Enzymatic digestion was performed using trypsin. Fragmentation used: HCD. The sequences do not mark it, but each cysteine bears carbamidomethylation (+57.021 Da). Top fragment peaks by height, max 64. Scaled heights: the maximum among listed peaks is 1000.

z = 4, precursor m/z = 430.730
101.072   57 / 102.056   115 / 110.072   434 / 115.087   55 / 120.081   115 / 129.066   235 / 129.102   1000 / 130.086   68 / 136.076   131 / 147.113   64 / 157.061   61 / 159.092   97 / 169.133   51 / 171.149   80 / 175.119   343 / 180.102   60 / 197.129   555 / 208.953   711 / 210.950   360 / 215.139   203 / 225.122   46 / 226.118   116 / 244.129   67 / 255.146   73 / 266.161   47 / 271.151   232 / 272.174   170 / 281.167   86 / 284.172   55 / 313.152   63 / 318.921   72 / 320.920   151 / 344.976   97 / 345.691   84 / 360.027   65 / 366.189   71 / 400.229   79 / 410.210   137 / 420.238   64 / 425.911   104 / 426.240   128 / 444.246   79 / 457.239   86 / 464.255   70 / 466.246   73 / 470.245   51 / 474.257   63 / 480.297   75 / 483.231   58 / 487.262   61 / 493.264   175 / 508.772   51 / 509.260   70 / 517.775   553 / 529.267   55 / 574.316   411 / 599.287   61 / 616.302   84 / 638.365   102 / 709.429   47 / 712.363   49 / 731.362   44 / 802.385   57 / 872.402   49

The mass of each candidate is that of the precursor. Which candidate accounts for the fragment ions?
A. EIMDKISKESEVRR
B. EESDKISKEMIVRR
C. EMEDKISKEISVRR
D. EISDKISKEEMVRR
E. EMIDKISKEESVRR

Candidate D. Tally of matched b and y ions: 2 for A, 1 for B, 1 for C, 11 for D and 1 for E.

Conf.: 0.90
Peak assignments: 102.056 (a1) | 175.119 (y1) | 215.139 (a2) | 225.122 (b2-H2O) | 281.167 (y4^2) | 345.691 (y5^2) | 410.210 (y6^2) | 425.911 (y10^3) | 444.246 (internal ISDK) | 464.255 (y11^3) | 474.257 (y7^2) | 493.264 (y12^3) | 508.772 (y8-H2O^2) | 509.260 (y8-NH3^2) | 517.775 (y8^2) | 574.316 (y9^2) | 638.365 (y10^2) | 802.385 (y6-NH3)